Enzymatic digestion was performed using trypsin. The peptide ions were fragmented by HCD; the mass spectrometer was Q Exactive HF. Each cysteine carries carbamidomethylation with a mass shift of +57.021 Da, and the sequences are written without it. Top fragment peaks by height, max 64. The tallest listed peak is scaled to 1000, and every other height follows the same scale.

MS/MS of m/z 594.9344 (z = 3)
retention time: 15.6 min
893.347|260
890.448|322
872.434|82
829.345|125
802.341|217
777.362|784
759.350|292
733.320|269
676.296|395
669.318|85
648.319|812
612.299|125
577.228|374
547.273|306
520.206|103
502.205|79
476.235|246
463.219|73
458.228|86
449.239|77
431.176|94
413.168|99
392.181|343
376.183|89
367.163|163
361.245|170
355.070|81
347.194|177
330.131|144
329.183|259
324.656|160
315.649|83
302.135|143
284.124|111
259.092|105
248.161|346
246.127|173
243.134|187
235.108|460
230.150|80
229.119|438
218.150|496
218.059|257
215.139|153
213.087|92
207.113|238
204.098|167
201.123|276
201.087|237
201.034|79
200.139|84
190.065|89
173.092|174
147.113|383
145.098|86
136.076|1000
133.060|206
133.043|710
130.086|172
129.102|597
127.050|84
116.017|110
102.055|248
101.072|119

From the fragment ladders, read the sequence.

Neutral precursor mass: 1781.781 Da, from m/z 594.9344 at charge 3+.

Start at 19.018 (water plus a proton) and follow the y series from the C-terminus:
y1 147.113: +128.095 = K
y2 218.150: +71.037 = A
y3 347.194: +129.044 = E
y4 476.235: +129.041 = E
y5 547.273: +71.038 = A
y6 648.319: +101.046 = T
y7 777.362: +129.043 = E
y8 890.448: +113.086 = L/I
From the final y ion to the full peptide (MH+): 892.34 = an unread stretch

b ladder from the N-terminus, baseline proton = 1.007:
b(n) 520.206: +519.199 = an unread stretch
b(n) 577.228: +57.022 = G
b(n) 676.296: +99.068 = V
b(n) 733.320: +57.024 = G
b(n) 893.347: +160.027 = C(+57.02)

These singly charged ions give only part of the sequence: <519.199>GVGCLETAEEAK. Each L may be isoleucine.

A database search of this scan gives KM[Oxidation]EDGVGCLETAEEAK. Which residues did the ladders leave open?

519.199 Da is KM[Oxidation]ED, whose residues add up to 519.200.
Peptide mass: 1781.781 Da (calculated).

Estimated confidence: near certain
Annotation: 648.319 y6; 777.362 y7; 133.043 imm C(cam); 129.102 y1-H2O; 218.150 y2; 676.296 b6; 147.113 y1; 577.228 b5; 890.448 y8; 547.273 y5; 759.350 y7-H2O; 201.123 y2-NH3; 733.320 b7; 893.347 b8; 329.183 y3-H2O; 218.059 internal-GC; 102.055 imm E; 476.235 y4; 201.087 internal-AE; 243.134 internal-LE; 347.194 y3; 173.092 internal-TA; 130.086 y1-NH3; 367.163 b7²⁺; 215.139 internal-LE-CO; 330.131 internal-AEE; 302.135 internal-ETA; 612.299 b6-CH4SO; 829.345 b8-CH4SO; 284.124 internal-ETA-H2O; 259.092 internal-EE; 520.206 b4; 431.176 internal-ETAE; 190.065 internal-GC-CO; 458.228 y4-H2O; 145.098 internal-TA-CO; 669.318 b7-CH4SO; 200.139 y2-H2O; 872.434 y8-H2O